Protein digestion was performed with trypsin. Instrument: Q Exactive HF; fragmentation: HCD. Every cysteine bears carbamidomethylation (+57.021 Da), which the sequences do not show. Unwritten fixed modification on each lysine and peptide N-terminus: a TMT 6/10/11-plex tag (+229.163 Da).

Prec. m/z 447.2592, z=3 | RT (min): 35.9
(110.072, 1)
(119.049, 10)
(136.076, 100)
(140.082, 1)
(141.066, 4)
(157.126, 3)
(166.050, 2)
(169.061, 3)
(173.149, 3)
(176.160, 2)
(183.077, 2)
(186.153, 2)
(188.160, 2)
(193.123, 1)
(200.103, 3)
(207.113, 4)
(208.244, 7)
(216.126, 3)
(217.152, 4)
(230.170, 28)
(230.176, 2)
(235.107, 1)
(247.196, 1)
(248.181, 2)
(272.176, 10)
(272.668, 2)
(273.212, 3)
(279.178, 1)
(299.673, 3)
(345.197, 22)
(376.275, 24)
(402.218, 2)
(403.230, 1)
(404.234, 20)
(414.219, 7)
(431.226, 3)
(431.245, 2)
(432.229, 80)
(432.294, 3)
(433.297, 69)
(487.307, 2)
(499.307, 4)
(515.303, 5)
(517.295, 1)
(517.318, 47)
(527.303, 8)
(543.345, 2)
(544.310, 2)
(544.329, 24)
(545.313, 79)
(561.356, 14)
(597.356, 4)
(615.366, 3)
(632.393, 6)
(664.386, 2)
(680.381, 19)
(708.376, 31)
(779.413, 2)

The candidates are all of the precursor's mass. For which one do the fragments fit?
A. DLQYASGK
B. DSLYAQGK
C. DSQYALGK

Chosen: B (DSLYAQGK). Series b and y, matched ions: 4 for A, 10 for B and 5 for C.

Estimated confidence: secure, 99%
Annotation:
immonium Y 136.076
b2 432.229
b3 545.313
y2 433.297
a3 517.318
b4 708.376
intact tag 230.170
y3-NH3 544.329
y1 376.275
b1 345.197
a2 404.234
a4 680.381
y3 561.356
b3-H2O 527.303
b2-H2O 414.219
y4 632.393
y2++ 217.152
int YA-CO 207.113
int AQ 200.103
y4-NH3 615.366
b5 779.413
y3-H2O 543.345
y3-NH3++ 272.668
int YA 235.107